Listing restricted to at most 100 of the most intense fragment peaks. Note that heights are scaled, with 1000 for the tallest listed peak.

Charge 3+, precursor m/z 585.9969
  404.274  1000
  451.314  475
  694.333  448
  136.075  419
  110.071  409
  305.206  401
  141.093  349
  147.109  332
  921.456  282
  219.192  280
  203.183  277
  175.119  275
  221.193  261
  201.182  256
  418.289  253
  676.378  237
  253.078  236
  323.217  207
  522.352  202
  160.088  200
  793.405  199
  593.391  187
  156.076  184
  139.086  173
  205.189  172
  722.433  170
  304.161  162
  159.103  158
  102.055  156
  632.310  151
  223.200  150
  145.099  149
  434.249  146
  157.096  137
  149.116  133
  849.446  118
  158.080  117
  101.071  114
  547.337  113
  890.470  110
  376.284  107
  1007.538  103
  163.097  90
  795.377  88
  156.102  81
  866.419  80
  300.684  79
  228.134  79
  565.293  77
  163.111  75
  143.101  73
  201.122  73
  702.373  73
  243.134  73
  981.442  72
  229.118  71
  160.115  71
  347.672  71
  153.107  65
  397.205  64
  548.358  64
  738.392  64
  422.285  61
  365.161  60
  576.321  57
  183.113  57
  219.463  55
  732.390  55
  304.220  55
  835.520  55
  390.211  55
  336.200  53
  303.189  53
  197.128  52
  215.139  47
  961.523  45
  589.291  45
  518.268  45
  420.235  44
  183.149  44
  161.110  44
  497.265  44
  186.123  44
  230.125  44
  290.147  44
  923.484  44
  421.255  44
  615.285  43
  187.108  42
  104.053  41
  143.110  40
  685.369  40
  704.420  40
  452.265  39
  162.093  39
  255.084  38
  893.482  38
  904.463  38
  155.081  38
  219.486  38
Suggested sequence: (+304.21)-EMEVQIEAAK(+304.21)
Certainty: almost certain
Modified residues: an iTRAQ 8-plex tag on the N-terminus and an iTRAQ 8-plex tag on K10 | Elemental formula: C62[13C]14H130N18[15N]2O24S | Theoretical neutral mass: 1754.9698 Da | Mass error: -0.5 ppm | Backbone bonds with an ion: 9 of 9 | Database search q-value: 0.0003 | Order taken from the database: none
Annotated peaks: 451.314 -> y1, 522.352 -> y2, 593.391 -> y3, 722.433 -> y4, 835.520 -> y5, 434.249 -> b1, 565.293 -> b2, 694.333 -> b3, 793.405 -> b4, 921.456 -> b5, 704.420 -> y4-H2O, 101.071 -> Imm-Q, 102.055 -> Imm-E, 104.053 -> Imm-M

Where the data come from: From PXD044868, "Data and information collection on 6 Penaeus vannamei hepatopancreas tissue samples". Taxon: Penaeus vannamei. Conditions of this sample: material: hepatopancreas; treatment: white spot syndrome virus infection; time: 12 h post infection. The protease used was trypsin. The mass spectrometer used for acquisition was Q Exactive HF.